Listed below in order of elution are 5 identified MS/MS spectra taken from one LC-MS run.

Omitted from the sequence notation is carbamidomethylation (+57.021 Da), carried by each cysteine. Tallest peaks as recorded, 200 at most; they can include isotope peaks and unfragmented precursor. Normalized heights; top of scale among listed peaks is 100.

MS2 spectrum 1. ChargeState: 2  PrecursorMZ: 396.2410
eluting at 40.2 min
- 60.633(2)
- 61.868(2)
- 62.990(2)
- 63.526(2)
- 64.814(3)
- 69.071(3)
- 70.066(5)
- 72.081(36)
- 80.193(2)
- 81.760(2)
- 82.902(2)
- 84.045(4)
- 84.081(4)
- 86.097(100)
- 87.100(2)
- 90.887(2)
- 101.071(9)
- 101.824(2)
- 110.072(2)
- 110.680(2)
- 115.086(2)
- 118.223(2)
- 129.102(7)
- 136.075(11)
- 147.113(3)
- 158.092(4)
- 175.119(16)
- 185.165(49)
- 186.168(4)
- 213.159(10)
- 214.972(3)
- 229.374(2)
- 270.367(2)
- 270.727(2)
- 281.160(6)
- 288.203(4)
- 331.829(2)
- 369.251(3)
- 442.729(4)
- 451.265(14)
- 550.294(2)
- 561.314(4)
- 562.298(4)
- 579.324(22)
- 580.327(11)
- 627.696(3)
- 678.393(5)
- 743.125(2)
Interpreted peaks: 175.12 is y1 +R | 288.20 is y2 +L | 579.32 is y5 +SFG | 678.39 is y6 +V | 213.16 is b2 +LV | 158.09 is y1-NH3 | 561.31 is y5-H2O | 562.30 is y5-NH3 | 281.16 is y5-H2O++ | 185.17 is a2 | 72.08 is imm(V) | 86.10 is imm(L/I) | 87.10 is imm(L/I) 13C | 186.17 is a2 13C | 580.33 is y5 13C
Rank 1: LVSFGLR [85%]; other [15%]
Intensity explained: 70%
Backbone bonds with an ion: 4 of 6
From protein: Protein-glutamine gamma-glutamyltransferase 2 (LOC127377335, A0A8C4ER17)
Position in protein: 43-49

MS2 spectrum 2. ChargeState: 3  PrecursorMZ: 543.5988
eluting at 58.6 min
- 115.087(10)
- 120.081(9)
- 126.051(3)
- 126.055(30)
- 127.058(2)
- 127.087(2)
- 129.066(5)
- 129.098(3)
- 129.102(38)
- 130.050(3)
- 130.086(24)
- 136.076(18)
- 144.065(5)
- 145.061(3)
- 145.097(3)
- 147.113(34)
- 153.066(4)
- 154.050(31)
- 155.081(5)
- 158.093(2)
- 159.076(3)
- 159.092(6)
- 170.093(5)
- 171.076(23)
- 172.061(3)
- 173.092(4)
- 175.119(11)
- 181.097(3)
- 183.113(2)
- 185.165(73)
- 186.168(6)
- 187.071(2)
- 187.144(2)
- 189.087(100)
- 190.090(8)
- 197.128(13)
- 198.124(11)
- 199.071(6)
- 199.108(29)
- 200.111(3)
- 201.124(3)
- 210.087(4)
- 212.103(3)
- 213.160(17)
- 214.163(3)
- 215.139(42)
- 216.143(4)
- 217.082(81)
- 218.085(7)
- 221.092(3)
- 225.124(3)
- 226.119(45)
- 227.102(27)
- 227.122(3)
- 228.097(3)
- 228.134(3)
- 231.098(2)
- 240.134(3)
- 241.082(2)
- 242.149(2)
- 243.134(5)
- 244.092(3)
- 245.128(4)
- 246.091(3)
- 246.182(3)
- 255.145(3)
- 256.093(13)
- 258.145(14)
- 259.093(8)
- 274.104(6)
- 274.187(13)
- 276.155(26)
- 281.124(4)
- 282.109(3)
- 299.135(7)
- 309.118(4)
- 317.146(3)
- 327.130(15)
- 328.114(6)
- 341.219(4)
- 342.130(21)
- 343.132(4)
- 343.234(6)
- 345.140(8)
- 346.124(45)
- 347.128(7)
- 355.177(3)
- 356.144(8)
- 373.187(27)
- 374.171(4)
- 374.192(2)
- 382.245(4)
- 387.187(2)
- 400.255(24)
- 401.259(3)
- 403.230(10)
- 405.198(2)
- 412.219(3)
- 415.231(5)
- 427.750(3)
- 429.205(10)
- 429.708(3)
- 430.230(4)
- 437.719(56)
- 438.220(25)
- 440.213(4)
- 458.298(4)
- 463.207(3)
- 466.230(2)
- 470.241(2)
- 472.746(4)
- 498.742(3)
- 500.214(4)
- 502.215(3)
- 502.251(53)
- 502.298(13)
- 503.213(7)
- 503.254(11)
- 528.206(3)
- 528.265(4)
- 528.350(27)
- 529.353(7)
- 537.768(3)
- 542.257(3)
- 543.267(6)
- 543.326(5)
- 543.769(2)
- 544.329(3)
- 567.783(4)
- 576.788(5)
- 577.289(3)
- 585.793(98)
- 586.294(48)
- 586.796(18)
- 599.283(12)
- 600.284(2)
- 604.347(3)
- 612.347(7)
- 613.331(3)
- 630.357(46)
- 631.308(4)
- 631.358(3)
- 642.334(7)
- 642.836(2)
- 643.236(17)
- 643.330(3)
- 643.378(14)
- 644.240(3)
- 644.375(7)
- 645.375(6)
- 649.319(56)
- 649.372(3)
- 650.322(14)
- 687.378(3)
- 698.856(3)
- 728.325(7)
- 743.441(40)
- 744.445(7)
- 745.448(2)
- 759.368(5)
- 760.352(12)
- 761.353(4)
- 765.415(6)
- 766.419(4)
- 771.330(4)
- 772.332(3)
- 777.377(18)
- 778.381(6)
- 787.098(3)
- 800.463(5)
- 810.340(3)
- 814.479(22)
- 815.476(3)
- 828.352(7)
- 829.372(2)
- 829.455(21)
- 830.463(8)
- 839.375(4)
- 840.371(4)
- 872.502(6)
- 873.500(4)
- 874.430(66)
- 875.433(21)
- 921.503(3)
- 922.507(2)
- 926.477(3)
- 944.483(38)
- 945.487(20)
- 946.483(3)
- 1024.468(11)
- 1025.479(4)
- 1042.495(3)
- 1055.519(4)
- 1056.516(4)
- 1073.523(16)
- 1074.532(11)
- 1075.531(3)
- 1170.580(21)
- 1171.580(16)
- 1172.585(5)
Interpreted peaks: 147.11 is y1 +K | 246.18 is y2 +V | 343.23 is y3 +P | 400.26 is y4 +G | 528.35 is y5 +K | 643.38 is y6 +D | 829.46 is y7 +W | 415.23 is y7++ | 944.48 is y8 +D | 472.75 is y8++ | 1073.52 is y9 +E | 1170.58 is y10 +P | 585.79 is y10++ | 642.33 is y11++ +I | 217.08 is b2 +SE | 346.12 is b3 +E | 129.10 is y1-H2O | 130.09 is y1-NH3 | 382.25 is y4-H2O | 926.48 is y8-H2O | 1055.52 is y9-H2O | 528.27 is y9-H2O++ | 576.79 is y10-H2O++ | 199.07 is b2-H2O | 328.11 is b3-H2O | 189.09 is a2 | 342.13 is internal-PED | 528.21 is internal-PEDW | 643.24 is internal-PEDWD | 771.33 is internal-PEDWDK | 159.09 is imm(W) | 190.09 is a2 13C | 218.09 is b2 13C | 343.13 is internal-PED 13C | 347.13 is b3 13C | 401.26 is y4 13C | 529.35 is y5 13C | 577.29 is y10-H2O++ 13C | 586.29 is y10++ 13C | 586.80 is y10++ 13C2 | 642.84 is y11++ 13C | 644.24 is internal-PEDWD 13C | 772.33 is internal-PEDWDK 13C | 830.46 is y7 13C | 945.49 is y8 13C | 946.48 is y8 13C2 | 1056.52 is y9-H2O 13C | 1074.53 is y9 13C | 1075.53 is y9 13C2 | 1171.58 is y10 13C | 1172.59 is y10 13C2
Rank 1: SEEIPEDWDKGPVK [99%]
Intensity explained: 38%
Backbone bonds with an ion: 12 of 13
From protein: Protein disulfide-isomerase (pdia2, A0A8C4IP19)
Position in protein: 407-420

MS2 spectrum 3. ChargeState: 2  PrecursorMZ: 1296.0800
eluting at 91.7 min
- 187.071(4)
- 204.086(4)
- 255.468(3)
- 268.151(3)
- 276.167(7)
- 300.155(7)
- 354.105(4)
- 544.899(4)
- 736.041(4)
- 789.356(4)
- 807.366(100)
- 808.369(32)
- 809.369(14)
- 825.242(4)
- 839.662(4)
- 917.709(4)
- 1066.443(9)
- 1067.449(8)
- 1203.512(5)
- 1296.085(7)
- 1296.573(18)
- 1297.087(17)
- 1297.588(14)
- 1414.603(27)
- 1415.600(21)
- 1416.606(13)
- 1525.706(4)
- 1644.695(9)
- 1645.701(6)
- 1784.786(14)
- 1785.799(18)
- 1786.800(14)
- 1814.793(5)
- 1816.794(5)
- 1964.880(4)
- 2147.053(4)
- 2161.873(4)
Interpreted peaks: 276.17 is y2 +TR | 807.37 is y7 | 1066.44 is y10 +GSD | 1203.51 is y11 +H | 1414.60 is y13 +PN | 1644.70 is y15 +TE | 1814.79 is y17 +GL | 187.07 is b2 +GE | 300.16 is b3 +I | 1525.71 is b14 | 1784.79 is b17 +GSD | 789.36 is y7-H2O | 2161.87 is y20-NH3 | 1296.09 is p++ | 808.37 is y7 13C | 809.37 is y7 13C2 | 1067.45 is y10 13C | 1415.60 is y13 13C | 1416.61 is y13 13C2 | 1645.70 is y15 13C | 1785.80 is b17 13C | 1786.80 is b17 13C2
Rank 1: GEILGCFGLTEPNHGSDPSSMETR [90%]
Intensity explained: 77%
Backbone bonds with an ion: 9 of 23
From protein: Glutaryl-CoA dehydrogenase, mitochondrial (LOC127355965, A0A8C4NQ09)
Position in protein: 173-196

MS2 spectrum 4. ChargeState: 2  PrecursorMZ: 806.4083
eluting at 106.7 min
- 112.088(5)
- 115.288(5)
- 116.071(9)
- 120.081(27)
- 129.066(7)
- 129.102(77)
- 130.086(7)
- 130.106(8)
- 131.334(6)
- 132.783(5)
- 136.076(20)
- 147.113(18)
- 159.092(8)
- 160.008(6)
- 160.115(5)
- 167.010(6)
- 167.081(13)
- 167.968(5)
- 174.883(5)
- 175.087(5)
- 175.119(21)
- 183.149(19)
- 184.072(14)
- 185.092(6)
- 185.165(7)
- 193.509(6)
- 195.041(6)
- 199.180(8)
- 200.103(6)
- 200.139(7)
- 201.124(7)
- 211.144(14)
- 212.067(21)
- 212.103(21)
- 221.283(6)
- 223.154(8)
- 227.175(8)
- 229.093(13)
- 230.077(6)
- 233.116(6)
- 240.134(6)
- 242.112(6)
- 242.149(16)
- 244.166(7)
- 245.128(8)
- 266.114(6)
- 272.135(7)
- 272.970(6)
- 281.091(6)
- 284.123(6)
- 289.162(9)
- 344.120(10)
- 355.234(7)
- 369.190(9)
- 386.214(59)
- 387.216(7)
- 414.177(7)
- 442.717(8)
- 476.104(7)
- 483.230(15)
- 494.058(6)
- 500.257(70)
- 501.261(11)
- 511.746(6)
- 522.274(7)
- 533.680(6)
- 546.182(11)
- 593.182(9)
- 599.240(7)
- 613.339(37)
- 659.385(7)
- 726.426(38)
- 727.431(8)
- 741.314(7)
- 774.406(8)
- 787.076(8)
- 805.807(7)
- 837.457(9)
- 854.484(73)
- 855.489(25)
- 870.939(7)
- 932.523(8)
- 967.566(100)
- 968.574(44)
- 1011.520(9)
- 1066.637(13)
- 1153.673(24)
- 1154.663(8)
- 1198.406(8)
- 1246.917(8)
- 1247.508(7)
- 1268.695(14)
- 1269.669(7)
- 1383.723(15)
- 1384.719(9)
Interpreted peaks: 175.12 is y1 +R | 289.16 is y2 +N | 386.21 is y3 +P | 500.26 is y4 +N | 613.34 is y5 +L | 726.43 is y6 +L | 854.48 is y7 +Q | 967.57 is y8 +I | 1066.64 is y9 +V | 1153.67 is y10 +S | 1268.70 is y11 +D | 1383.72 is y12 +D | 229.09 is b2 +NN | 344.12 is b3 +D | 546.18 is b5 +DS | 272.14 is y2-NH3 | 369.19 is y3-NH3 | 483.23 is y4-NH3 | 837.46 is y7-NH3 | 212.07 is b2-NH3 | 199.18 is internal-LL-CO | 212.10 is internal-NP | 227.18 is internal-LL | 230.08 is internal-ND | 242.15 is internal-IQ | 355.23 is internal-IQL | 112.09 is imm(R-NH3) | 387.22 is y3 13C | 501.26 is y4 13C | 727.43 is y6 13C | 855.49 is y7 13C | 968.57 is y8 13C | 1384.72 is y12 13C
Rank 1: NNDDSVIQLLNPNR [99%]
Intensity explained: 57%
Backbone bonds with an ion: 12 of 13

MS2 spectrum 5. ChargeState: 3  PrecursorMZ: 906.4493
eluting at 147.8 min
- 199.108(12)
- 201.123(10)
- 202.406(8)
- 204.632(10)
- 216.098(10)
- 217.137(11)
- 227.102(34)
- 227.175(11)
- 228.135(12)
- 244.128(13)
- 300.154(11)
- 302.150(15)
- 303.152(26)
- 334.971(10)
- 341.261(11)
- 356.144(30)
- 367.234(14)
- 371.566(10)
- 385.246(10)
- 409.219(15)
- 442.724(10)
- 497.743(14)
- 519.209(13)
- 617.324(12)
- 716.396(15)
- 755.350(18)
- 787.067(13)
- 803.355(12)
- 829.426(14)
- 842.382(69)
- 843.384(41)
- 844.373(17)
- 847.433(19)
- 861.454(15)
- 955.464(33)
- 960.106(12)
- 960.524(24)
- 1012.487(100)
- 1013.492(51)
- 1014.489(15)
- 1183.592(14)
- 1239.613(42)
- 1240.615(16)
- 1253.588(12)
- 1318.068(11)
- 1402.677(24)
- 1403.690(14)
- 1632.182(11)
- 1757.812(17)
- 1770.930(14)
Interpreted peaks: 409.22 is y3 +YAR | 755.35 is y6 +NTM | 842.38 is y7 +S | 955.46 is y8 +L | 1012.49 is y9 +G | 1239.61 is y12 +GGL | 1402.68 is y13 +Y | 1757.81 is y16 +PEE | 300.15 is b3 +ELG | 617.32 is b6 +LFG | 716.40 is b7 +V | 847.43 is b8 +M | 960.52 is b9 +I | 497.74 is y9-H2O++ | 829.43 is b8-H2O | 199.11 is internal-PE-CO | 201.12 is internal-LS | 216.10 is internal-NT | 227.10 is internal-PE | 228.14 is internal-GGL | 356.14 is internal-PEE | 519.21 is internal-PEEY | 843.38 is y7 13C | 1013.49 is y9 13C | 1014.49 is y9 13C2 | 1240.62 is y12 13C | 1403.69 is y13 13C
Rank 1: ELGLFGVMIPEEYGGLGLSNTMYAR [99%]
Intensity explained: 70%
Backbone bonds with an ion: 12 of 24
From protein: Complex I assembly factor ACAD9, mitochondrial (acad9, A0A8C4E509)
Position in protein: 120-144

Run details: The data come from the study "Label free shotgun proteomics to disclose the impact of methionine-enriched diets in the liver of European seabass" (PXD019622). Sampled organism(s): Dicentrarchus labrax. Sample details: material: liver; time: 85 days of feeding. The peptides come from proteins digested with trypsin. The spectra were recorded on Q Exactive.